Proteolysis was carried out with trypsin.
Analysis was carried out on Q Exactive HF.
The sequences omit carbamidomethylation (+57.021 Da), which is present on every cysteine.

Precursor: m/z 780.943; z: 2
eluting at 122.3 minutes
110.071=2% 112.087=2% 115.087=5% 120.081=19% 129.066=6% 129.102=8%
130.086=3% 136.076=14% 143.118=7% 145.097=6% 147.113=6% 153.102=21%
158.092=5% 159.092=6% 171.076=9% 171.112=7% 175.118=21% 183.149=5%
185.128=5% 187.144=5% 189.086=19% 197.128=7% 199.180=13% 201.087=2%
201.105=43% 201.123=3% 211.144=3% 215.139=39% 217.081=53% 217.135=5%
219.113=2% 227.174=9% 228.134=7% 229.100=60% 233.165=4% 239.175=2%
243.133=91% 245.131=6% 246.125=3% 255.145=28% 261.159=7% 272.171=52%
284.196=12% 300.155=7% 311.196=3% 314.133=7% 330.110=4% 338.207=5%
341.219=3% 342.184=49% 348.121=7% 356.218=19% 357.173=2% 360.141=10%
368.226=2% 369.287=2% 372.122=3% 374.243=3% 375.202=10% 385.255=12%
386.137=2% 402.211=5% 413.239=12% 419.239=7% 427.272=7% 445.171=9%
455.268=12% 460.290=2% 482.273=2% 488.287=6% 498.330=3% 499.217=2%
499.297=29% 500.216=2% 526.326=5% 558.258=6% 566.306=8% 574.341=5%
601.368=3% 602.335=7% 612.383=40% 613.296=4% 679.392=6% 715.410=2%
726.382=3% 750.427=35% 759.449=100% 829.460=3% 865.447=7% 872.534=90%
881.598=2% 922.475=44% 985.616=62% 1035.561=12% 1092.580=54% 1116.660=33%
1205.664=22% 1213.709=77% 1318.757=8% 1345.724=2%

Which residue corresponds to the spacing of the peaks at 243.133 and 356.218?
The spacing comes out at 113.085. That corresponds to leucine or isoleucine (L/I), residue mass 113.084.

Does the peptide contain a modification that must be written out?
No, none.

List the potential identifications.
IEILGIGDALFFPR
Assignment confidence: 99%
Also possible: none

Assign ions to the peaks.
112.09 → imm. R-NH3
120.08 → imm. F
158.09 → y1-NH3+
175.12 → y1+
215.14 → a2+
228.13 → internal GIG
243.13 → b2+
255.15 → y2-NH3+
272.17 → y2+
284.20 → internal ILG
300.16 → internal DAL
338.21 → b3-H2O+
341.22 → internal LGIG
356.22 → b3+
357.17 → internal IGDA
402.21 → y3-NH3+
413.24 → internal EILG
419.24 → y3+
498.33 → a5+
526.33 → b5+
566.31 → y4+
679.39 → y5+
750.43 → y6+
865.45 → y7+
922.48 → y8+
1035.56 → y9+
1092.58 → y10+
1205.66 → y11+
1318.76 → y12+

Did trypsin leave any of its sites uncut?
None.

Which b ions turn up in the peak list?
b2, b3 and b5.